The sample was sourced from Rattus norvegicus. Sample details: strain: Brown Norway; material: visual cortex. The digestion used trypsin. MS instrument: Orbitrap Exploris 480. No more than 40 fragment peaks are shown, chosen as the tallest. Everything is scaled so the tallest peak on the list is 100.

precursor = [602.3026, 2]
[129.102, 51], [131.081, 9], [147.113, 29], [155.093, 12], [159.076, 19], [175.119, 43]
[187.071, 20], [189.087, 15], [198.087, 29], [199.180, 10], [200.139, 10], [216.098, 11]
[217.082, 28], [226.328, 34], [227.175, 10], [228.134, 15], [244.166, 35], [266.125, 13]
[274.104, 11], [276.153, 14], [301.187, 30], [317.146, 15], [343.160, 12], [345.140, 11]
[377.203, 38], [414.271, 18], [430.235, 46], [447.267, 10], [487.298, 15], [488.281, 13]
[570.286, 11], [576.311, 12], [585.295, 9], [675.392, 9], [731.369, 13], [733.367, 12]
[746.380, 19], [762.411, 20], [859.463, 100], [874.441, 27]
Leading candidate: ASGEPSVESGRK (0.99)
Modified residues: none | Monoisotopic mass: 1202.5891 Da | Bond coverage: 7 of 11 | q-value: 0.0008 | Taxon: Rattus norvegicus | Order not fixed by the main ion series: A1-S2, S6-V7, S9-R11
Peak labels: 147.113 = y1, 447.267 = y4, 576.311 = y5, 762.411 = y7, 859.463 = y8, 430.235 = y8++, 159.076 = b2, 216.098 = b3, 345.140 = b4, 129.102 = y1-H2O, 198.087 = b3-H2O, 131.081 = a2, 317.146 = a4, 274.104 = int(SGE)